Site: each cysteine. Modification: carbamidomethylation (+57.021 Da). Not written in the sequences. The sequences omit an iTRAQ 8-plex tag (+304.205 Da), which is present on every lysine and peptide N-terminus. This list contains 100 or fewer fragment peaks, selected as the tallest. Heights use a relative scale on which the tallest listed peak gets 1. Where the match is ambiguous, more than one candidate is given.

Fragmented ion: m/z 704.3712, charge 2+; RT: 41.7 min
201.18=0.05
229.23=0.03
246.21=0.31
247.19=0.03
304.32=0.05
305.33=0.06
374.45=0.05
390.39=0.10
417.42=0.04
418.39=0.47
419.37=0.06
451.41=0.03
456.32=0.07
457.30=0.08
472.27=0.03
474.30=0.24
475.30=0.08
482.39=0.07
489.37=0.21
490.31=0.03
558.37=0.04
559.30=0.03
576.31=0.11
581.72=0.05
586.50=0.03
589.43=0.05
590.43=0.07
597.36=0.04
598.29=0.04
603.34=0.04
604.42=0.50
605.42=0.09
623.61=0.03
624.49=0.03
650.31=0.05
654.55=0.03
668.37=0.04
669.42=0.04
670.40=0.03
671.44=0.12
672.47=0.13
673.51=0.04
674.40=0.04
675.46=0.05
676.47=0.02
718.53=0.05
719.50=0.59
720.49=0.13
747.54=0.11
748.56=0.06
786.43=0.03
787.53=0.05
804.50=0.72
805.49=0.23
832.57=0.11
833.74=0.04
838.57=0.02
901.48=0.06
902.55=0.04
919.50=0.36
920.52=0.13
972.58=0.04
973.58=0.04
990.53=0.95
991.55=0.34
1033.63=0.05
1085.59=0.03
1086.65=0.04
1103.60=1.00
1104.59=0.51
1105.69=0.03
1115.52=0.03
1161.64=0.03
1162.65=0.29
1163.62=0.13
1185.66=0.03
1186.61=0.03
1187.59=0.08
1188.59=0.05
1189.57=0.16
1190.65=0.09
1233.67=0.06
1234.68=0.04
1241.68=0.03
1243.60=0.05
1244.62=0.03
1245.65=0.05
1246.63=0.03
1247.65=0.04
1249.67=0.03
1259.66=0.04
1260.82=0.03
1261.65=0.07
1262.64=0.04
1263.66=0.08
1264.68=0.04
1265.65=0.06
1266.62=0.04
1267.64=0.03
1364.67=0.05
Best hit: LADDLSNEAR, 0.99
Modified residues: only the fixed ones
Formula: C51[13C]7H98N17[15N]O22
Precursor mass error: -2.1 ppm
Share of listed intensity explained: 58%
Cleavages seen: 8 of 9
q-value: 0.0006
Precursor neutral mass: 1406.728 Da
Marked peaks:
y2-NH3: 229.23
y2: 246.21
a1: 390.39
b1: 418.39
b1 iso1: 419.37
y4-NH3: 472.27
b2 or y4: 489.37
y5-H2O: 558.37
y5: 576.31
b3-H2O: 586.50
b3: 604.42
b3 iso1: 605.42
y6-H2O: 671.44
y6-NH3: 672.47
y6-NH3 iso1: 673.51
b4: 719.50
b4 iso1: 720.49
y7-H2O: 786.43
y7-NH3: 787.53
y7: 804.50
y7 iso1: 805.49
b5: 832.57
b5 iso1: 833.74
y8: 919.50
y8 iso1: 920.52
y9-H2O: 972.58
y9: 990.53
y9 iso1: 991.55
b7: 1033.63
b8: 1162.65
b8 iso1: 1163.62
b9: 1233.67
b9 iso1: 1234.68

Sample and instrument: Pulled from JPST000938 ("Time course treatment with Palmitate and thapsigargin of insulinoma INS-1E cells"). The sample comes from Rattus rattus. Recorded for this sample: material: INS-1E insulinoma cells; strain: INS-1E. The proteins underwent trypsin digestion. Fragmentation: CID; instrument: LTQ Orbitrap Velos. Low-resolution MS/MS; allow 0.5 m/z on fragment masses.